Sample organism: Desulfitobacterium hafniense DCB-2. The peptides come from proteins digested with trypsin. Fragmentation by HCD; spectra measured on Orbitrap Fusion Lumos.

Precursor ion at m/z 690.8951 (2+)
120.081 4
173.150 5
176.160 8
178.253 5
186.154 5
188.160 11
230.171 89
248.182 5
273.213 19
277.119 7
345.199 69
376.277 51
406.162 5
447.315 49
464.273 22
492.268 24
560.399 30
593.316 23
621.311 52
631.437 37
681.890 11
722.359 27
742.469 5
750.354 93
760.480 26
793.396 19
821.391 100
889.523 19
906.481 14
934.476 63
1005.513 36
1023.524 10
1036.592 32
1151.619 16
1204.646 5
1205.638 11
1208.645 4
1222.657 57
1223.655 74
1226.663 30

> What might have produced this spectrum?
[TMT6plex]-DFEEALAK[TMT6plex] (confident, 99%)

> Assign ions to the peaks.
821.391 b5 | 750.354 b4 | 230.171 whole tag | 345.199 b1 | 934.476 b6 | 621.311 b3 | 376.277 y1 | 447.315 y2 | 631.437 y4 | 1005.513 b7 | 1036.592 y7 | 560.399 y3 | 722.359 a4 | 760.480 y5 | 492.268 b2 | 593.316 a3 | 464.273 a2 | 793.396 a5 | 889.523 y6 | 906.481 a6 | 681.890 prec-H2O++ | 277.119 internal FE | 742.469 y5-H2O | 406.162 internal FEE | 120.081 imm(F)

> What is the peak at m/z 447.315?
Assignment for m/z 447.315: y2, i.e. the last 2 residues (AK), charge 1+.